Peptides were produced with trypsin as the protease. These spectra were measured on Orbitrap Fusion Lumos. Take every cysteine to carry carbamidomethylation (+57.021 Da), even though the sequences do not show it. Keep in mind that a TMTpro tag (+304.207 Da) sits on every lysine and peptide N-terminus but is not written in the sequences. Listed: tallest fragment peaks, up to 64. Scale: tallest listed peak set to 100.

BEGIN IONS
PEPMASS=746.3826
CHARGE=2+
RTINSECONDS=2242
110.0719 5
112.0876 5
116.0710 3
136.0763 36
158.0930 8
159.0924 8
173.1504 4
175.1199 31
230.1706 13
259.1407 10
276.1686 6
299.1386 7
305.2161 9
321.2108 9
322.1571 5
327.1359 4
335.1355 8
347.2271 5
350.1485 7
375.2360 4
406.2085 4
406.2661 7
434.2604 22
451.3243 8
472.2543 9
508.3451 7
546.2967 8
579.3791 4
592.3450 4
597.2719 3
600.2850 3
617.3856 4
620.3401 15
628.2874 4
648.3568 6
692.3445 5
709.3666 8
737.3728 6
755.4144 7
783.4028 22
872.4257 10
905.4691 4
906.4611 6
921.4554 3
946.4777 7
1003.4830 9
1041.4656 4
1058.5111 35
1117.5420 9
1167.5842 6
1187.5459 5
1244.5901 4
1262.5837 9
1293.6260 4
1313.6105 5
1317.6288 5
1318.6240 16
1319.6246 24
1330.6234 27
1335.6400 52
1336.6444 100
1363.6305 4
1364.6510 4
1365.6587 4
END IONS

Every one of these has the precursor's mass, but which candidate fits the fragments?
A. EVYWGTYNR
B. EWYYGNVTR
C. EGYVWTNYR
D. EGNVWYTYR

EWYYGNVTR (B).

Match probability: 99%
Peak assignments: y1 175.1199, y2 276.1686, y3 375.2360, y5 546.2967, y6 709.3666, y7 872.4257, y8 1058.5111, b1 434.2604, b2 620.3401, b3 783.4028, b4 946.4777, b5 1003.4830, b6 1117.5420, b8 1317.6288, y1-NH3 158.0930, y2-NH3 259.1407, y4-NH3 472.2543, y6-NH3 692.3445, a1 406.2661, a2 592.3450, a3 755.4144, precursor-H2O++ 737.3728, internal YY-CO 299.1386, internal YY 327.1359, internal YGN 335.1355, Imm-R-NH3 112.0876, Imm-Y 136.0763, Imm-W 159.0924, intact tag 305.2161